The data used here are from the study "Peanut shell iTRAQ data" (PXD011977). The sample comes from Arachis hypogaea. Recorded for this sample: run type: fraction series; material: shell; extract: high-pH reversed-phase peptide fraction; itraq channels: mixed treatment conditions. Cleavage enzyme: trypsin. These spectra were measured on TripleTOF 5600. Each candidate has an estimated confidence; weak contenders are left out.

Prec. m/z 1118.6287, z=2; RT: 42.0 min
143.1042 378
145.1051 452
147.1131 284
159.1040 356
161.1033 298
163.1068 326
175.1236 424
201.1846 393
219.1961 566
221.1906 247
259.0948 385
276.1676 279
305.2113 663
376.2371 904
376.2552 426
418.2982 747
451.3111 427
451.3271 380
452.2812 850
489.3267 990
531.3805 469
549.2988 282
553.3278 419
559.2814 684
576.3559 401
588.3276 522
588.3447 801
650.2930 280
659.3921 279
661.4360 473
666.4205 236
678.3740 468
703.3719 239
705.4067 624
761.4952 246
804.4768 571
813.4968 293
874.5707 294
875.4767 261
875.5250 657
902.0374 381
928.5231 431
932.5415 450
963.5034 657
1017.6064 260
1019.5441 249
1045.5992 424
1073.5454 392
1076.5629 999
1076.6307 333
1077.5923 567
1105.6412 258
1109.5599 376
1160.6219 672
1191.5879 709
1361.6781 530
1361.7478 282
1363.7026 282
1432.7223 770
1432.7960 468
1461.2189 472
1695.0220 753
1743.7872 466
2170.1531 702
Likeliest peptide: [+304.2054]-ALSEVAGIDLPYDSVGAVR (99%)
Chemical formula: C92[13C]7H162N25[15N]O32
Theoretical neutral mass: 2235.2054 Da
Precursor error: +16.8 ppm
Intensity explained: 31%
Bond coverage: 12 of 18
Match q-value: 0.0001
Source protein: NADH dehydrogenase [ubiquinone] iron-sulfur protein 1, mitochondrial (Ahy_A03g011295, A0A445DQB8)
Species: Arachis hypogaea
Neutral mass: 2235.243 Da
Stretches of unproven order: P11-Y12, S14-R19
Peak annotations:
305.2113,whole tag
376.2552,b1
489.3267,b2
576.3559,b3
588.3447,y6
703.3719,y7
705.4067,b4
804.4768,b5
875.5250,b6
932.5415,b7
963.5034,y9
1045.5992,b8
1076.5629,y10
1191.5879,y11
1432.7223,y14